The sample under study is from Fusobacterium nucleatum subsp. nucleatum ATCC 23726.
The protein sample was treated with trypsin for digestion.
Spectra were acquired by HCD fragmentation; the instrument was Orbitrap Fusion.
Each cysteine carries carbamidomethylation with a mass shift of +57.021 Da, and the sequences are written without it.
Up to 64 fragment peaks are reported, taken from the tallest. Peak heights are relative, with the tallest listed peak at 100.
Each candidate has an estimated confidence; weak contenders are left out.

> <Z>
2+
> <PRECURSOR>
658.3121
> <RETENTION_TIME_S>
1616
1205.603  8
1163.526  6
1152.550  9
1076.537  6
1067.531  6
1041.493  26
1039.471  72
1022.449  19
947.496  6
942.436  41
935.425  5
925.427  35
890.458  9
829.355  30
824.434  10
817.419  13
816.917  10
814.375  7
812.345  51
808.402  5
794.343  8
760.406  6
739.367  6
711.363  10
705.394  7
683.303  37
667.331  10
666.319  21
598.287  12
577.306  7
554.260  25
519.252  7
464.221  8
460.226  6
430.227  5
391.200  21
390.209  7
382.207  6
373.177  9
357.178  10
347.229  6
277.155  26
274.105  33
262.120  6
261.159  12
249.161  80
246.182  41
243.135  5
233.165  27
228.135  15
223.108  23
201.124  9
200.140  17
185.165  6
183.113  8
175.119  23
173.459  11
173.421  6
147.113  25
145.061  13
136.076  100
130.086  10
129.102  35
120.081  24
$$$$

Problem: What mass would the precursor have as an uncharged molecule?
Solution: It is 1314.610 Da, since (m/z − 1.00728) × 2 gives that value.

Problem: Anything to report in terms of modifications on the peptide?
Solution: None to report.

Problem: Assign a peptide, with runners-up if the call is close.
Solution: YLNLEESYER (0.99)

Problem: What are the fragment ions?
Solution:
* 175.119 = y1
* 554.260 = y4
* 683.303 = y5
* 812.345 = y6
* 925.427 = y7
* 1039.471 = y8
* 1152.550 = y9
* 277.155 = b2
* 391.200 = b3
* 1022.449 = y8-NH3
* 249.161 = a2
* 200.140 = int LN-CO
* 228.135 = int LN
* 243.135 = int LE
* 357.178 = int NLE
* 136.076 = immonium Y

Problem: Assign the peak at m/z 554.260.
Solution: The peak at m/z 554.260 is y4: the last 4 residues (SYER), charge 1+.

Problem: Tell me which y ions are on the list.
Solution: y1, y4, y5, y6, y7, y8 and y9.

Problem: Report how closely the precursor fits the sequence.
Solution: The expected m/z is 658.3119, making the error +0.3 ppm.

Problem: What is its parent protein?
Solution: Uncharacterized protein (HMPREF0397_0275, D5RAP0), residues 168 to 177.